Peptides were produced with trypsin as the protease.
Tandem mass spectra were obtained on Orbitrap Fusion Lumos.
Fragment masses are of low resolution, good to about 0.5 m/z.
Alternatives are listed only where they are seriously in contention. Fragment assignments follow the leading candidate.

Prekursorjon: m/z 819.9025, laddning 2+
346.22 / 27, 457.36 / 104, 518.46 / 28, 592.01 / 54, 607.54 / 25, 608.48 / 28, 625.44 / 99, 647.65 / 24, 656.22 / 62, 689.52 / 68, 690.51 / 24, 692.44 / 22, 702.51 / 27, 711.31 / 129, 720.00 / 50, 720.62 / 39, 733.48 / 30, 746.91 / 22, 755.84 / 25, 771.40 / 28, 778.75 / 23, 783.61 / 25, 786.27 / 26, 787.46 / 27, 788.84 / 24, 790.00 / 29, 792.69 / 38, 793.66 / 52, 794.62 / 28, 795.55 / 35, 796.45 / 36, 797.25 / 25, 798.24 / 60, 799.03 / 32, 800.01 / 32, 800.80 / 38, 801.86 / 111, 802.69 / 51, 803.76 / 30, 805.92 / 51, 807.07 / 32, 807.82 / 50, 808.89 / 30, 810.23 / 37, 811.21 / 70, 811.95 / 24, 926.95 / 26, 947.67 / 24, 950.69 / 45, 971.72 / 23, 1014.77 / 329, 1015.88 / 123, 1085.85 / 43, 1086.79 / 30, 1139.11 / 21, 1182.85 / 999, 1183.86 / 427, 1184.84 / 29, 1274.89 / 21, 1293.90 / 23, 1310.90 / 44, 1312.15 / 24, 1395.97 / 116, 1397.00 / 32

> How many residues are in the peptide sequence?
Its length is 15 residues.

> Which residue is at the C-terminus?
Residue: lysine (K).

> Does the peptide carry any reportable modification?
No, there is none to report.

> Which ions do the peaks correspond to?
1182.85 y11; 1183.86 y11 13C; 1014.77 y9; 711.31 y13-18(2+); 1015.88 y9 13C; 1395.97 b13; 457.36 b4; 625.44 b6; 811.21 precursor-18(2+); 689.52 y6; 592.01 y11(2+); 793.66 a8; 950.69 b9; 1310.90 y12; 1085.85 y10; 1397.00 b13 13C; 1086.79 y10 13C; 608.48 b6-17; 607.54 b6-18; 690.51 y6 13C; 1293.90 y12-17

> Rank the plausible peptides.
* AEQQPAPVESTQEPK	very strong

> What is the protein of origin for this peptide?
Uncharacterized protein (SELMODRAFT_447462, D8SZP3), residues 2 to 16.